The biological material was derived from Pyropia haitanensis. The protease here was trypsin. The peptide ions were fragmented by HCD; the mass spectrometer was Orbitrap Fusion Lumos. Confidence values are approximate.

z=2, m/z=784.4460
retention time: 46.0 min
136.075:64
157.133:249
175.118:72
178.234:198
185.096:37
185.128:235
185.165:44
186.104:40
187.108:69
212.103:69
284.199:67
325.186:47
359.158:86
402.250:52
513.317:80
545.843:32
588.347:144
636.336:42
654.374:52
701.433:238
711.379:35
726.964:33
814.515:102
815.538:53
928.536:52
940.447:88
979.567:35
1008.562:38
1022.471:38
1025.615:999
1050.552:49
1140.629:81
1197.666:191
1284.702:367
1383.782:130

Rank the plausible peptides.
AIVSGDPNILSVNIR, very high, 99%

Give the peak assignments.
157.133 = a(2), 175.118 = y(1), 185.128 = b(2), 187.108 = int(VS), 212.103 = int(PN), 284.199 = b(3), 325.186 = int(PNI), 359.158 = int(VSGD), 402.250 = y(3), 513.317 = y(9) 2+, 588.347 = y(5), 701.433 = y(6), 814.515 = y(7), 1025.615 = y(9), 1050.552 = b(11)-NH3, 1140.629 = y(10), 1197.666 = y(11), 1284.702 = y(12), 1383.782 = y(13)

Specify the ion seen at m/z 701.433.
m/z 701.433 is labelled y(6), which refers to the last 6 residues (LSVNIR), charge 1+.